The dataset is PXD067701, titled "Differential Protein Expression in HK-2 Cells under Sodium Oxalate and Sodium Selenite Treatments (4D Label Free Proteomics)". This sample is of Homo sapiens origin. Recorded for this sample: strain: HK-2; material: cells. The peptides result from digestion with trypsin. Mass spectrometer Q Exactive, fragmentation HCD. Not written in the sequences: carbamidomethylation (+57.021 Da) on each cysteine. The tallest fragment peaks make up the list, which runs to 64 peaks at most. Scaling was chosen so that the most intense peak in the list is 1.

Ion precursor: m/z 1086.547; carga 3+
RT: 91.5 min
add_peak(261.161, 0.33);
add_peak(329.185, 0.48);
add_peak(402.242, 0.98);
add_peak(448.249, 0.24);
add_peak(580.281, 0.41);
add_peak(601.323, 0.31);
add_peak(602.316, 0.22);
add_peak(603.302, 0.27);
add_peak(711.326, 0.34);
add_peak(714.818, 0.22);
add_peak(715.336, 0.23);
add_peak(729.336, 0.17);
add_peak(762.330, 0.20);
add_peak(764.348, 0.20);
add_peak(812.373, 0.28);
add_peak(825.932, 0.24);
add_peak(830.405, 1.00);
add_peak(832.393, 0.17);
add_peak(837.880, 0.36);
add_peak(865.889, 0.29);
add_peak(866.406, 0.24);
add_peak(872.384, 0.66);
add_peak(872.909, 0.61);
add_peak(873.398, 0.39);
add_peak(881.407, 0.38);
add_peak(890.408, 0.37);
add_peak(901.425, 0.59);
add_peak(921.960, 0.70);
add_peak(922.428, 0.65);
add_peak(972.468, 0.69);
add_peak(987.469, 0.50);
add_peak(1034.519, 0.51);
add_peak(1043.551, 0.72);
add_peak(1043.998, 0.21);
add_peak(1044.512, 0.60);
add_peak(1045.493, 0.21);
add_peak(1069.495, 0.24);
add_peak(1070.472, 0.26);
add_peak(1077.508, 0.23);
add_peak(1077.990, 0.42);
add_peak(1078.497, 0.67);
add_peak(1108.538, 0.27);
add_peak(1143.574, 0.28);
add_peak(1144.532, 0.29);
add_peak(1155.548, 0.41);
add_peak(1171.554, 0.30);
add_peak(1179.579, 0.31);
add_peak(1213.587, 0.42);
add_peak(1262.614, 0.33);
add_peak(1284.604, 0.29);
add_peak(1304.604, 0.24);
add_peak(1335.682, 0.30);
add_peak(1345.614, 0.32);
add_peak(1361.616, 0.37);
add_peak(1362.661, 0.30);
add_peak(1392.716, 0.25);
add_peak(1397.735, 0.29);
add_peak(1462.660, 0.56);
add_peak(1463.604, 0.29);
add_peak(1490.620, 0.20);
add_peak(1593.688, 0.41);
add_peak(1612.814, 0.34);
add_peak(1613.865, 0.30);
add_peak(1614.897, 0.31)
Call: DHCVQHLPDGSVTVESVLLQAAAPSEDPGTK 90%
Monoisotopic mass: 3256.5670 Da; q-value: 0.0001; Protein match: Integrator complex subunit 11 (INTS11, Q5TA45); Measured neutral mass: 3256.619 Da
Assignments:
402.242  y4
714.818  b13-18^2+
715.336  y7-18
764.348  b14-18^2+
812.373  y8-18
830.405  y8
837.880  b15^2+
872.384  b7-18
881.407  b16^2+
890.408  b7
901.425  y9
922.428  b17-17^2+
972.468  y10
987.469  b18^2+
1043.998  b19^2+
1143.574  b21^2+
1171.554  y12
1345.614  b12
1362.661  b26-17^2+
1397.735  y14